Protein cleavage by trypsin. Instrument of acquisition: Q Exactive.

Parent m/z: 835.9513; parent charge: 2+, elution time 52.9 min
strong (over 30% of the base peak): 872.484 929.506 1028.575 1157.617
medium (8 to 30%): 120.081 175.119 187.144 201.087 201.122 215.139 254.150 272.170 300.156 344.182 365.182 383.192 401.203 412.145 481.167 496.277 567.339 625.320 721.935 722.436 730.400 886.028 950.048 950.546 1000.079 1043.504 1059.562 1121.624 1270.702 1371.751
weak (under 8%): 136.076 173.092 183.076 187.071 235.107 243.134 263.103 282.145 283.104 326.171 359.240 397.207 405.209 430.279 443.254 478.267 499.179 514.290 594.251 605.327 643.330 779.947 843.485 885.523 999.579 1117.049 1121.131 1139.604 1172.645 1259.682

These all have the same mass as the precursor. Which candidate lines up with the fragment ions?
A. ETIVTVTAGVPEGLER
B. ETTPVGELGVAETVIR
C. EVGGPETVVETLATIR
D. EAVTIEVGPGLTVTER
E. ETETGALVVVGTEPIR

D, sequence EAVTIEVGPGLTVTER.

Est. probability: 0.99
Peak annotations: 175.119 -> y(1); 405.209 -> y(3); 605.327 -> y(5); 872.484 -> y(8); 929.506 -> y(9); 1028.575 -> y(10); 1157.617 -> y(11); 1270.702 -> y(12); 1371.751 -> y(13); 201.087 -> b(2); 300.156 -> b(3); 401.203 -> b(4); 514.290 -> b(5); 643.330 -> b(6); 1139.604 -> y(11)-H2O; 183.076 -> b(2)-H2O; 282.145 -> b(3)-H2O; 383.192 -> b(4)-H2O; 496.277 -> b(5)-H2O; 625.320 -> b(6)-H2O; 173.092 -> a(2); 187.144 -> internal TI-CO; 201.122 -> internal VT; 215.139 -> internal TI; 243.134 -> internal IE; 254.150 -> internal VGP; 326.171 -> internal TIE-H2O; 344.182 -> internal TIE; 443.254 -> internal VTIE